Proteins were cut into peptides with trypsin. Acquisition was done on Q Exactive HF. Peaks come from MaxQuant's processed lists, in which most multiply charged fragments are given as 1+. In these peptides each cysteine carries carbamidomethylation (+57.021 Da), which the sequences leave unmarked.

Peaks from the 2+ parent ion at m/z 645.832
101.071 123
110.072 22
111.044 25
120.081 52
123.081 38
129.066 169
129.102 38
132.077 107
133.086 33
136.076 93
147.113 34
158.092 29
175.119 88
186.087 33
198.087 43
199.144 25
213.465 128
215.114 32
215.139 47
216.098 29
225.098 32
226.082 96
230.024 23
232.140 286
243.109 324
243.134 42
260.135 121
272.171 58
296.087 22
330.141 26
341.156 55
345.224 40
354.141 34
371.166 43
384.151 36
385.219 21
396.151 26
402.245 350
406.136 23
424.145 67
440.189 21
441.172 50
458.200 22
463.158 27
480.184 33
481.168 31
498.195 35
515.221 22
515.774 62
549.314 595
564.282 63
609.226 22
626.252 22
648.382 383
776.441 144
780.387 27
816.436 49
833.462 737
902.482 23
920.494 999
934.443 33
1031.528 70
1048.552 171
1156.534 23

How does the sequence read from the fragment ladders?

For the precursor at m/z 645.832 in charge state 2+, the neutral mass is 1289.649 Da.

We read the y series from the C-terminus, starting from water plus a proton (19.018):
y1 175.119: +156.101 = R
y2 232.140: +57.021 = G
y3 345.224: +113.084 = L/I
y4 402.245: +57.021 = G
y5 549.314: +147.069 = F
y6 648.382: +99.068 = V
y7 776.441: +128.059 = Q
y8 833.462: +57.021 = G
y9 920.494: +87.032 = S
y10 1048.552: +128.058 = Q
Step from the final y ion to the whole peptide (MH+): 242.10 = a gap, perhaps N + Q

b series, reading in from the N-terminus, initial value a proton (1.007):
b ion 129.066: +128.059 = a gap, perhaps Q, or A + G
b ion 243.109: +114.043 = N
b ion 371.166: +128.057 = Q
b ion 458.200: +87.034 = S
b ion 515.221: +57.021 = G

Putting the steps together: [128.059 Da]NQSGQVFGLGR. This is not a full sequence. L stands for leucine or isoleucine, which have the same mass.

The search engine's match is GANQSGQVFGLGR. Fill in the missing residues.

128.059 Da is GA, whose residues add up to 128.059.
Total: 1289.648 Da calculated, 1289.649 Da from the precursor.

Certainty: 0.99
Peak labels: 175.119 is y1 +R; 232.140 is y2 +G; 345.224 is y3 +L; 402.245 is y4 +G; 549.314 is y5 +F; 648.382 is y6 +V; 776.441 is y7 +Q; 833.462 is y8 +G; 920.494 is y9 +S; 1048.552 is y10 +Q; 129.066 is b2 +GA; 243.109 is b3 +N; 371.166 is b4 +Q; 458.200 is b5 +S; 515.221 is b6 +G; 158.092 is y1-NH3; 385.219 is y4-NH3; 816.436 is y8-NH3; 902.482 is y9-H2O; 1031.528 is y10-NH3; 515.774 is y10-H2O++; 225.098 is b3-H2O; 226.082 is b3-NH3; 354.141 is b4-NH3; 440.189 is b5-H2O; 441.172 is b5-NH3; 498.195 is b6-NH3; 626.252 is b7-NH3; 101.071 is a2; 215.114 is a3; 186.087 is internal-AN; 198.087 is internal-QS-H2O; 216.098 is internal-QS; 330.141 is internal-NQS; 120.081 is F immonium